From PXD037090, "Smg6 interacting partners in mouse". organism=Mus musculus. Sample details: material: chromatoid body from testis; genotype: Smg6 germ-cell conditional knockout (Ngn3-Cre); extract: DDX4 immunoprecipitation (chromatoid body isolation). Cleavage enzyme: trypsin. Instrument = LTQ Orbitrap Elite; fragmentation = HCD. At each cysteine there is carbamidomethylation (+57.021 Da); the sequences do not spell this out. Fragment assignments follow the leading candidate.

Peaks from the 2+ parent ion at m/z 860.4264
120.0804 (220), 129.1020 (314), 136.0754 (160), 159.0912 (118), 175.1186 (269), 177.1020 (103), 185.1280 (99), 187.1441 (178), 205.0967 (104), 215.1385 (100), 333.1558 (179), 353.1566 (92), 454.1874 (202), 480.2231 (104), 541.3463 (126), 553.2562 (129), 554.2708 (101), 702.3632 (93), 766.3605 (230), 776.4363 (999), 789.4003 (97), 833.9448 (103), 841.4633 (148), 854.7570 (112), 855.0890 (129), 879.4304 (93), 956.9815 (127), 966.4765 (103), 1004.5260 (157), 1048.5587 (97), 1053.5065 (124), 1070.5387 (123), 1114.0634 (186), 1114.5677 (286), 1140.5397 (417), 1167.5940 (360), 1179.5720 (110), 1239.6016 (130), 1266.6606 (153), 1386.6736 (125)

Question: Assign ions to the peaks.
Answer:
y9: 1167.5940
a1: 129.1020
y1: 175.1186
b3: 454.1874
Y immonium: 136.0754
y8: 1004.5260
y10: 1266.6606
y7: 841.4633
b4: 553.2562
y5: 541.3463
y11-NH3: 1386.6736
W immonium: 159.0912
y11^2: 702.3632

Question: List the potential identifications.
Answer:
* [Carbamyl]-LCHVYYNWPGVIR - probable, 85%

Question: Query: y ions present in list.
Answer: y1, y5, y7, y8, y9, y10 and y11.

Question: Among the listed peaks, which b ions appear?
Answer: b3 and b4.